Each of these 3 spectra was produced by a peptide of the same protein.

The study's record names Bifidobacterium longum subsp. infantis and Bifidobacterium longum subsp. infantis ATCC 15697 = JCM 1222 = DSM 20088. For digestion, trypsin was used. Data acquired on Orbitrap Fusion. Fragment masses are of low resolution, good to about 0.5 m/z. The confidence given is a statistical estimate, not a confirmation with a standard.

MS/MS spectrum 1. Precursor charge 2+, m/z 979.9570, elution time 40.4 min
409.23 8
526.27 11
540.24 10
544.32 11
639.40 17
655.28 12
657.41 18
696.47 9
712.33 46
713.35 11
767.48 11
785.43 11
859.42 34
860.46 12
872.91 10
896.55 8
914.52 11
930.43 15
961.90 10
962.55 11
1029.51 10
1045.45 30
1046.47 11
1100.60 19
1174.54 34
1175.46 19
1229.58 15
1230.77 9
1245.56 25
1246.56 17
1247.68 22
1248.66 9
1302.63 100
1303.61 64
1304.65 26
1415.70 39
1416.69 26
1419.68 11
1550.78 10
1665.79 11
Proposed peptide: TLTDILGAEDAFGDMDFK
Probability: 0.99
Labelled peaks: y3 = 409.23 | y4 = 540.24 | y5 = 655.28 | y6 = 712.33 | y7 = 859.42 | y8 = 930.43 | y9 = 1045.45 | y10 = 1174.54 | y11 = 1245.56 | y12 = 1302.63 | y13 = 1415.70 | y16++ = 872.91 | b5 = 544.32 | b6 = 657.41 | b8 = 785.43 | b9 = 914.52 | b10 = 1029.51 | b11 = 1100.60 | b12 = 1247.68 | b14 = 1419.68 | b15 = 1550.78 | b16 = 1665.79 | b5-H2O = 526.27 | b6-H2O = 639.40 | b7-H2O = 696.47 | b8-H2O = 767.48 | b9-H2O = 896.55 | b12-H2O = 1229.58 | y6 isotope = 713.35 | y7 isotope = 860.46 | y9 isotope = 1046.47 | y10 isotope = 1175.46 | b12-H2O isotope = 1230.77 | y11 isotope = 1246.56 | b12 isotope = 1248.66 | y12 isotope = 1303.61 | y13 isotope = 1416.69

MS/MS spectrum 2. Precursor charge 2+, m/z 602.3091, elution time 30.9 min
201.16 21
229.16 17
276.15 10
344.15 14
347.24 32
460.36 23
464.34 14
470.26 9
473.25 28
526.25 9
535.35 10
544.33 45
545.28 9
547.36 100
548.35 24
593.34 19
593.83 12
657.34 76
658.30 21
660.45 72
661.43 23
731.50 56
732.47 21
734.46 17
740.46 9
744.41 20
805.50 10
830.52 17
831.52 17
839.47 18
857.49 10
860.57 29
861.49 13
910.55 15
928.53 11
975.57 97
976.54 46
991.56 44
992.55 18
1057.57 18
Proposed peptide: DLDEALSIAEK
Probability: 0.99
Labelled peaks: y2 = 276.15 | y3 = 347.24 | y4 = 460.36 | y5 = 547.36 | y6 = 660.45 | y7 = 731.50 | y8 = 860.57 | y9 = 975.57 | b2 = 229.16 | b3 = 344.15 | b4 = 473.25 | b5 = 544.33 | b6 = 657.34 | b7 = 744.41 | b8 = 857.49 | b9 = 928.53 | b10 = 1057.57 | b5-H2O = 526.25 | b8-H2O = 839.47 | b9-H2O = 910.55 | a2 = 201.16 | precursor-H2O++ = 593.34 | b5 isotope = 545.28 | y5 isotope = 548.35 | b6 isotope = 658.30 | y6 isotope = 661.43 | y7 isotope = 732.47 | y8 isotope = 861.49 | y9 isotope = 976.54

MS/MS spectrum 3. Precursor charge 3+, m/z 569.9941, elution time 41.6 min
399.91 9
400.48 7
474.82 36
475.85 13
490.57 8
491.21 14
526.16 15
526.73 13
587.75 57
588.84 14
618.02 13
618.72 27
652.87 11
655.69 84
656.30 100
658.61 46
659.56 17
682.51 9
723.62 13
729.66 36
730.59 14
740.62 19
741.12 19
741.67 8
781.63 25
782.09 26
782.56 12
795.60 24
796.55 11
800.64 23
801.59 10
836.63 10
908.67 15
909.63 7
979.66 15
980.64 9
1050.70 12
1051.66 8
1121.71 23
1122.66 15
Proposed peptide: LDGIPADILAAALQQAK
Probability: 0.99
Labelled peaks: y5 = 587.75 | y6 = 658.61 | y7 = 729.66 | y8 = 800.64 | y13++ = 655.69 | y15++ = 740.62 | b7 = 682.51 | b8 = 795.60 | b9 = 908.67 | b10 = 979.66 | b10++ = 490.57 | b11 = 1050.70 | b11++ = 526.16 | b12 = 1121.71 | b13++ = 618.02 | b16++ = 781.63 | y5 isotope = 588.84 | y6 isotope = 659.56 | y7 isotope = 730.59 | b8 isotope = 796.55 | y8 isotope = 801.59 | b9 isotope = 909.63 | b10 isotope = 980.64 | b11 isotope = 1051.66 | b12 isotope = 1122.66

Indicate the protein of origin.
Polyribonucleotide nucleotidyltransferase (pnp, B7GNH2, Bifidobacterium longum).

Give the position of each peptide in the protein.
DLDEALSIAEK (280-290), TLTDILGAEDAFGDMDFK (512-529), LDGIPADILAAALQQAK (546-562).

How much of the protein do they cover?
46 of 914 residues; coverage 5%.